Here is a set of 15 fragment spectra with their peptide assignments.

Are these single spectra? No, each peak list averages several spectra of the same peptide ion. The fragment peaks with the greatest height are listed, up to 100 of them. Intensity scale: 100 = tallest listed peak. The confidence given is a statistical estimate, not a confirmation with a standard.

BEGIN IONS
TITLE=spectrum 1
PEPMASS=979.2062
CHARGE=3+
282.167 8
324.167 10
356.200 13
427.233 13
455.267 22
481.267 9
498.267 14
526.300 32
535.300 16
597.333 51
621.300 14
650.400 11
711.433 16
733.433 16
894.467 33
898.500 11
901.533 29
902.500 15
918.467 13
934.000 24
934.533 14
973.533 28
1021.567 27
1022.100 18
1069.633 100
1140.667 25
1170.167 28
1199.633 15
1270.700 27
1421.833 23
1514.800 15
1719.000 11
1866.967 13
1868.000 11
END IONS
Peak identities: 455.267 = b6 | 526.300 = b7 | 535.300 = y11++ | 597.333 = b8 | 711.433 = y15++ | 733.433 = y7 | 894.467 = b11 | 901.533 = y9 | 973.533 = precursor-NH3+++ | 1021.567 = y21++ | 1069.633 = y11 | 1140.667 = y12 | 1170.167 = y24++ | 1199.633 = b14-H2O | 1421.833 = y15 | 1514.800 = b17 | 1719.000 = y18 | 1866.967 = b21 | 1868.000 = b21 isotope
Sequence: AAVAAAAAPAEPPEPLSPALAPAPAPPGPLPR
Certainty: fairly confident, 90%

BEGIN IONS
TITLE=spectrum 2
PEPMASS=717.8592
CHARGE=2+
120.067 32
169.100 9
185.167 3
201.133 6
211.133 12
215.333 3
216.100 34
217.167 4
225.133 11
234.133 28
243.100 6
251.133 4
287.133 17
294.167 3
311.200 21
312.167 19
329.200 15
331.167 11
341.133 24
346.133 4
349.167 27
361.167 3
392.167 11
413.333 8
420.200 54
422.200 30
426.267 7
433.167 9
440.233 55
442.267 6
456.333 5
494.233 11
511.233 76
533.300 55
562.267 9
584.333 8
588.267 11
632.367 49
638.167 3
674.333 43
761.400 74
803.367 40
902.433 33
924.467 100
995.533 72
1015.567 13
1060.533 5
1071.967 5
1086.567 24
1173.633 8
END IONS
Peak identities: 216.100 = internal SQ | 225.133 = b2 | 287.133 = internal SQA | 312.167 = b3 | 331.167 = y3-H2O | 349.167 = y3 | 420.200 = y4 | 422.200 = b4-H2O | 440.233 = b4 | 494.233 = b5-NH3 | 511.233 = b5 | 533.300 = y5 | 562.267 = y10++ | 632.367 = y6 | 674.333 = b6 | 761.400 = y7 | 803.367 = b7 | 902.433 = b8 | 924.467 = y8 | 995.533 = y9 | 1086.567 = b10
Sequence: Q(pyro)ISQAYEVLADSK
Certainty: confident, 99%
Protein: DnaJ homolog subfamily A member 1 (Dnaja1, P63036); Organism: Rattus norvegicus

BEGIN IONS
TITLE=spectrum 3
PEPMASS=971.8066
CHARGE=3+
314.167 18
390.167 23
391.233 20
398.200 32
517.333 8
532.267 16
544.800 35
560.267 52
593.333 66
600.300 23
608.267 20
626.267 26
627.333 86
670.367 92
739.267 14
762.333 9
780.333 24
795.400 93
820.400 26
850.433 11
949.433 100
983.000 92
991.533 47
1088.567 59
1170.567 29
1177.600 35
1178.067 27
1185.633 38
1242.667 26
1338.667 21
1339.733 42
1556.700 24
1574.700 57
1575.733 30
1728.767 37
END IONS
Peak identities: 314.167 = y7++ | 390.167 = internal PYE | 391.233 = internal PPPV | 398.200 = y9++ | 544.800 = y12++ | 560.267 = b5 | 593.333 = y13++ | 600.300 = internal PLPYE | 627.333 = y7 | 670.367 = y15++ | 795.400 = y9 | 820.400 = b7 | 850.433 = y19++ | 949.433 = b8 | 983.000 = y22++ | 991.533 = y11 | 1088.567 = y12 | 1177.600 = y25++ | 1185.633 = y13 | 1242.667 = y14 | 1339.733 = y15 | 1556.700 = b15-H2O | 1574.700 = b15 | 1728.767 = b17
Sequence: EGYPLPYEPPATDGSPGPPPVPAPGPGSGR
Certainty: fairly confident, 90%
Protein: Disks large-associated protein 3 (Dlgap3, P97838); Organism: Rattus norvegicus

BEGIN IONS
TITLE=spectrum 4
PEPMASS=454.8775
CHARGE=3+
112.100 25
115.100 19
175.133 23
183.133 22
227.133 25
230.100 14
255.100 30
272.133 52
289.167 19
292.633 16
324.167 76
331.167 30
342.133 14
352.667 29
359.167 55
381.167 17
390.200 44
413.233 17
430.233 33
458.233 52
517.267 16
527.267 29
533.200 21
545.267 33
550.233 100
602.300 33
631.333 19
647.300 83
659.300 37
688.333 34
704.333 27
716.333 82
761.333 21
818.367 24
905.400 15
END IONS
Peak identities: 255.100 = b2-NH3 | 272.133 = b2 | 289.167 = y2 | 292.633 = b6-H2O++ | 331.167 = a3 | 342.133 = b3-NH3 | 352.667 = y6++ | 359.167 = b3 | 381.167 = y7++ | 390.200 = y3 | 458.233 = b4 | 517.267 = a5 | 527.267 = b5-H2O | 533.200 = y4-NH3 | 545.267 = b5 | 550.233 = y4 | 602.300 = b6 | 647.300 = y5 | 659.300 = b7 | 688.333 = a8 | 704.333 = y6 | 716.333 = b8 | 761.333 = y7 | 818.367 = y8 | 905.400 = y9
Sequence: RDSVSGGGPC(cam)TNR
Certainty: confident, 99%
Protein: Glutamate receptor ionotropic, NMDA 2B (Grin2b, Q00960); Organism: Rattus norvegicus

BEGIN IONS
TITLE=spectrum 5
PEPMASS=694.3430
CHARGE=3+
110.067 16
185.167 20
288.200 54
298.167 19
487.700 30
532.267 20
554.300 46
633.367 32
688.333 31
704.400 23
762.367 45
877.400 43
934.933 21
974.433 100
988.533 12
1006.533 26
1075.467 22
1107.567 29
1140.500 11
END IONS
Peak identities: 288.200 = y2 | 298.167 = b3 | 532.267 = y4 | 554.300 = b11++ | 633.367 = b6 | 688.333 = precursor-H2O+++ | 704.400 = b7 | 762.367 = y6 | 877.400 = y7 | 974.433 = y8 | 988.533 = b10-H2O | 1006.533 = b10 | 1075.467 = y9 | 1107.567 = b11
Sequence: SPLVHVASSQTPDTEEDLR
Certainty: confident, 99%

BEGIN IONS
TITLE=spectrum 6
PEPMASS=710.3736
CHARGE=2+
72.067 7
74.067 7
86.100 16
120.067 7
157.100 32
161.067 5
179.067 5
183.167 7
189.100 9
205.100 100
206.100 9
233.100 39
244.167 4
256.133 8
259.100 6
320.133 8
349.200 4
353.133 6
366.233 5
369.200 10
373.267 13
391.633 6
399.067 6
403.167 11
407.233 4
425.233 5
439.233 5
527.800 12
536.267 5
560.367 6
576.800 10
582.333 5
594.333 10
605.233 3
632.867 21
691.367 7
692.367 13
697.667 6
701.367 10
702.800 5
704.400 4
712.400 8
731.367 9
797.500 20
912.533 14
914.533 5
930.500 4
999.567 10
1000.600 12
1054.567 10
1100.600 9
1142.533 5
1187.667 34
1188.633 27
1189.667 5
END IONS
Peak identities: 205.100 = a2 | 206.100 = a2 isotope | 233.100 = b2 | 320.133 = b3 | 373.267 = y3 | 403.167 = b4-H2O | 425.233 = internal PVEV | 594.333 = y11++ | 605.233 = b6-H2O | 701.367 = precursor-H2O++ | 797.500 = y7 | 912.533 = y8 | 999.567 = y9 | 1100.600 = y10 | 1142.533 = b11-H2O | 1187.667 = y11
Sequence: TMSTSDPVEVLIK
Certainty: confident, 99%
Protein: Protein LYRIC (Mtdh, Q9Z1W6); Organism: Rattus norvegicus

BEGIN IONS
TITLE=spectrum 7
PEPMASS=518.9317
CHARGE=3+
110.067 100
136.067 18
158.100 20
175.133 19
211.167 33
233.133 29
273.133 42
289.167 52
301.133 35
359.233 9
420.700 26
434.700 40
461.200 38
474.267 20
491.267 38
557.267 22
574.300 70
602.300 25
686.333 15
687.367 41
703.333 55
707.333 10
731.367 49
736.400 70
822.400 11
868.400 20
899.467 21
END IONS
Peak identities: 289.167 = y3 | 359.233 = a3 | 434.700 = b7++ | 461.200 = y5 | 474.267 = b4 | 491.267 = b8++ | 557.267 = y6-NH3 | 574.300 = y6 | 602.300 = b5 | 687.367 = y7 | 731.367 = b6 | 868.400 = b7
Sequence: RVMSQEHLLGDGGR
Certainty: confident, 99%

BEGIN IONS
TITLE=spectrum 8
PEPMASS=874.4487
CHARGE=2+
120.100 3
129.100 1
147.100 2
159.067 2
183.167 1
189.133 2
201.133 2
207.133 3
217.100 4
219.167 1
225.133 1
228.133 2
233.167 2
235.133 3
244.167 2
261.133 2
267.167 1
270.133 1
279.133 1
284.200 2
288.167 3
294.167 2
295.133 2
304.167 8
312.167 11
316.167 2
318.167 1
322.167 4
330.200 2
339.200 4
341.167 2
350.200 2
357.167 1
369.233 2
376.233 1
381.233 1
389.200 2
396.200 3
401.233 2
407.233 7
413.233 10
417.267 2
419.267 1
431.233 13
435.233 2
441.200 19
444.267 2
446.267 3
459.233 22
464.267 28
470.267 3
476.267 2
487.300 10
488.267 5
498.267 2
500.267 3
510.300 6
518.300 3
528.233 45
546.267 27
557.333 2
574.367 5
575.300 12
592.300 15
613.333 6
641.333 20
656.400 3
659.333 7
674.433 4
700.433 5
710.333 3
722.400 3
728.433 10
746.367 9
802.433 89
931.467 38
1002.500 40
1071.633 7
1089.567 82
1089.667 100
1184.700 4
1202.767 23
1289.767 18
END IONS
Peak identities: 129.100 = y1-H2O | 295.133 = b3-NH3 | 312.167 = b3 | 339.200 = internal PIQ | 407.233 = y3 | 431.233 = a4 | 441.200 = b4-H2O | 459.233 = b4 | 464.267 = y4 | 528.233 = b5-H2O | 546.267 = b5 | 575.300 = y5-NH3 | 592.300 = y5 | 641.333 = b6-H2O | 659.333 = b6 | 710.333 = y13-NH3++ | 746.367 = b7 | 802.433 = y7 | 931.467 = y8 | 1002.500 = y9 | 1089.567 = y10
Sequence: Q(pyro)LSFSLSAEPIQGPYK
Certainty: confident, 99%

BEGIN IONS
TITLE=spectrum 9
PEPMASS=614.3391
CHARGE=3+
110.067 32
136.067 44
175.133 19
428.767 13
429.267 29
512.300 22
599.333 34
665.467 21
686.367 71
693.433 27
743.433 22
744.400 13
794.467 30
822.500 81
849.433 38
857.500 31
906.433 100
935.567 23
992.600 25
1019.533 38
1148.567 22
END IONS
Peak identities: 512.300 = y4 | 599.333 = y5 | 686.367 = y6 | 693.433 = b6 | 822.500 = b7 | 849.433 = y7 | 906.433 = y8 | 935.567 = b8 | 992.600 = b9 | 1019.533 = y9 | 1148.567 = y10
Sequence: KRPTPLEIGYSSSHLR
Certainty: fairly confident, 90%
Protein: Protein piccolo (Pclo, Q9JKS6); Organism: Rattus norvegicus

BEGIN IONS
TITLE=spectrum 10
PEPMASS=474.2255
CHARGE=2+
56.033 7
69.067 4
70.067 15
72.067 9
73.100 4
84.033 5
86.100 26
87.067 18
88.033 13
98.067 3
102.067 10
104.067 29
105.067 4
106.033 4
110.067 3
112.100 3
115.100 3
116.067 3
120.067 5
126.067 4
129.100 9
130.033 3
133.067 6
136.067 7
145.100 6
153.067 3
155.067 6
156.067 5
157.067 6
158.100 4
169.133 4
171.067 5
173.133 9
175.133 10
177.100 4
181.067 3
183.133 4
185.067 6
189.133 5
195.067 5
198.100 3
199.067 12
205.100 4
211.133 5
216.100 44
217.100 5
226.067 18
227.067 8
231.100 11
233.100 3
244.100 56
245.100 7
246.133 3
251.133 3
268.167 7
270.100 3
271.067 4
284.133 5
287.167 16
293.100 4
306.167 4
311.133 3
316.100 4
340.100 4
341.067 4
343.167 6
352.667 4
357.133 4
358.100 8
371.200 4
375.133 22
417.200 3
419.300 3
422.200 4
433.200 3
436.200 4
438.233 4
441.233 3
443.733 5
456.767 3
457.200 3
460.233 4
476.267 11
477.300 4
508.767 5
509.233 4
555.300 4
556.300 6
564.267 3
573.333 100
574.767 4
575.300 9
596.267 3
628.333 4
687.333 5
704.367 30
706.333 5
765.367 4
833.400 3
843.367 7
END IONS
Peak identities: 70.067 = immonium P | 86.100 = immonium L/I | 158.100 = y1-NH3 | 216.100 = a2 | 217.100 = a2 isotope | 227.067 = b2-NH3 | 244.100 = b2 | 245.100 = b2 isotope | 268.167 = internal PGL | 287.167 = y5++ | 306.167 = y2 | 357.133 = b3-H2O | 358.100 = b3-NH3 | 375.133 = b3 | 417.200 = y7++ | 476.267 = y4 | 556.300 = y5-NH3 | 573.333 = y5 | 687.333 = y6-NH3 | 704.367 = y6 | 833.400 = y7
Sequence: NEMPGLMR
Certainty: confident, 98%
Protein: Adenosylhomocysteinase (Ahcy, P10760); Organism: Rattus norvegicus

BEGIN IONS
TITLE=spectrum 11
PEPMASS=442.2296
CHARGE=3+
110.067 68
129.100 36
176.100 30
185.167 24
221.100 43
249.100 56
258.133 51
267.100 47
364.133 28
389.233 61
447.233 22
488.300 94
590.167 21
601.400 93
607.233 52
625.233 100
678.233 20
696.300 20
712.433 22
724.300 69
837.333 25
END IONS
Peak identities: 129.100 = y1-H2O | 249.100 = b2-H2O | 267.100 = b2 | 364.133 = b3-H2O | 389.233 = y3 | 488.300 = y4 | 601.400 = y5 | 607.233 = b5-H2O | 625.233 = b5 | 696.300 = a6 | 724.300 = b6
Sequence: EHDQDVLVLEK
Certainty: confident, 99%

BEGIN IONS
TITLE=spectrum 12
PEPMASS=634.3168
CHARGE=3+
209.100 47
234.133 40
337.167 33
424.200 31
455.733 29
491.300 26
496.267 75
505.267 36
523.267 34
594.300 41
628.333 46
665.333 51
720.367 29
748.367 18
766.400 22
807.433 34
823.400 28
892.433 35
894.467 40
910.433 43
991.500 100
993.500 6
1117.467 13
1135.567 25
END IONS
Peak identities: 209.100 = b2 | 337.167 = b3 | 424.200 = b4 | 455.733 = b10++ | 491.300 = y5 | 496.267 = y10++ | 505.267 = b5-H2O | 523.267 = b5 | 594.300 = b6 | 628.333 = precursor-H2O+++ | 665.333 = b7 | 720.367 = y7 | 748.367 = b8-H2O | 766.400 = b8 | 807.433 = y8 | 823.400 = b9 | 892.433 = b10-H2O | 894.467 = y9 | 910.433 = b10 | 991.500 = y10 | 1135.567 = y12
Sequence: AHQSVAATGSPSSTQSAVSK
Certainty: confident, 99%

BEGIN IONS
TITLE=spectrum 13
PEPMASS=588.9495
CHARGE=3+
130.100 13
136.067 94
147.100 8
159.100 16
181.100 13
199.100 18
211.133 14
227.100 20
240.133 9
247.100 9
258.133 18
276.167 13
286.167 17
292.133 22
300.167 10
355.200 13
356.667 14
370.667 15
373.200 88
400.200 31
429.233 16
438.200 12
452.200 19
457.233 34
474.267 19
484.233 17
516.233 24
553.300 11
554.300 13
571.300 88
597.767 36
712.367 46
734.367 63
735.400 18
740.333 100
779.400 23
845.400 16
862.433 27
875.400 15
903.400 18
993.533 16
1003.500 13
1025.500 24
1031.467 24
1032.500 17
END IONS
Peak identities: 227.100 = internal PE | 286.167 = y5++ | 355.200 = y3-H2O | 370.667 = b7++ | 373.200 = y3 | 400.200 = b4 | 452.200 = b8++ | 457.233 = b5 | 474.267 = y4 | 516.233 = b9++ | 553.300 = y5-H2O | 554.300 = y5-NH3 | 571.300 = y5 | 597.767 = b10++ | 734.367 = y6 | 740.333 = b7 | 845.400 = y7-NH3 | 862.433 = y7 | 875.400 = a8 | 903.400 = b8 | 1025.500 = y8 | 1031.467 = b9
Sequence: ARGDGPWYQYPTPEK
Certainty: confident, 99%

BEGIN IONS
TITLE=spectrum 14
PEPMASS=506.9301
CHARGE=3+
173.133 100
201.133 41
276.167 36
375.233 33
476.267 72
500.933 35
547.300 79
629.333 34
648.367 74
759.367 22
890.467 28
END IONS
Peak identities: 173.133 = a2 | 276.167 = y2 | 375.233 = y3 | 500.933 = precursor-H2O+++ | 648.367 = y6 | 890.467 = y8
Sequence: SLEDALNQTATVTR
Certainty: fairly confident, 90%
Protein: MICOS complex subunit Mic60 (Immt, Q3KR86); Organism: Rattus norvegicus

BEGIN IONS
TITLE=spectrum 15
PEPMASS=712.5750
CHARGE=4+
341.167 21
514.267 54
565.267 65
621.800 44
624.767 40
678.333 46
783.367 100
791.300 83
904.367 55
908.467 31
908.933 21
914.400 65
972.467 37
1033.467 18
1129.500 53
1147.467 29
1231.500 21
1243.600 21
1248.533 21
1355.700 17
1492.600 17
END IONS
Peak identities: 514.267 = y4 | 565.267 = y10++ | 621.800 = y11++ | 624.767 = b10++ | 678.333 = y12++ | 783.367 = y7 | 791.300 = b6 | 904.367 = b7 | 908.467 = y16++ | 914.400 = y8 | 972.467 = y17++ | 1129.500 = y10 | 1147.467 = b9 | 1231.500 = b10-NH3 | 1248.533 = b10 | 1355.700 = y12 | 1492.600 = b12
Sequence: KEC(cam)DEELQDTMLLLSQMGPDAHMR
Certainty: fairly confident, 90%

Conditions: Sample from Rattus norvegicus. Fragment ions were generated by CID.